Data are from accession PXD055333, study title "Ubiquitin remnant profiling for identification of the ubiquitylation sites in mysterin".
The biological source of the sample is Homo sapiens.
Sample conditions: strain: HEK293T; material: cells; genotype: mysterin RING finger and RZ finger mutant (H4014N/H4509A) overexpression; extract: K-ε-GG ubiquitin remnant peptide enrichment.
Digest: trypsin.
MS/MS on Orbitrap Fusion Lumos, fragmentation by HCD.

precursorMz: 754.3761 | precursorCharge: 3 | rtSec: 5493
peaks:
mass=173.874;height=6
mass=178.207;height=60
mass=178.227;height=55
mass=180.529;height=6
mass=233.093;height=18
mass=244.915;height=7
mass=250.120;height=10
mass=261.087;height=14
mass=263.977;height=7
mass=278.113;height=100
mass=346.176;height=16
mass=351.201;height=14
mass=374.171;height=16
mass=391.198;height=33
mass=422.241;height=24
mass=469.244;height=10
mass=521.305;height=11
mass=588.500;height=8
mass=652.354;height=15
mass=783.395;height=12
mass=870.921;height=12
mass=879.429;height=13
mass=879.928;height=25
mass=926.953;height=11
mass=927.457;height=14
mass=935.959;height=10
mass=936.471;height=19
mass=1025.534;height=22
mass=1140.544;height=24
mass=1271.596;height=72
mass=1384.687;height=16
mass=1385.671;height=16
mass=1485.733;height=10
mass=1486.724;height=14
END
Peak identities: y3+ at 351.201 | y4+ at 422.241 | y5+ at 521.305 | y6+ at 652.354 | y7+ at 783.395 | y8+ at 1025.534 | y9+ at 1140.544 | y10+ at 1271.596 | y11+ at 1384.687 | y12+ at 1485.733 | y15++ at 879.429 | y16++ at 935.959 | b2+ at 278.113 | b3+ at 391.198 | b14++ at 870.921 | y16-H2O++ at 926.953 | y16-NH3++ at 927.457 | b2-NH3+ at 261.087 | b3-NH3+ at 374.171 | a2+ at 250.120 | y15++ isotope at 879.928 | y12+ isotope at 1486.724
Best candidate: YNILGTNTIMDK(+114.04)MMVAGFK
Posterior probability: 0.99
Theoretical neutral mass: 2260.1054 Da; Precursor mass error: +0.5 ppm; Matched intensity: 68%; Cleavages seen: 13 of 18; Protein's organism: Homo sapiens; Neutral mass: 2260.106 Da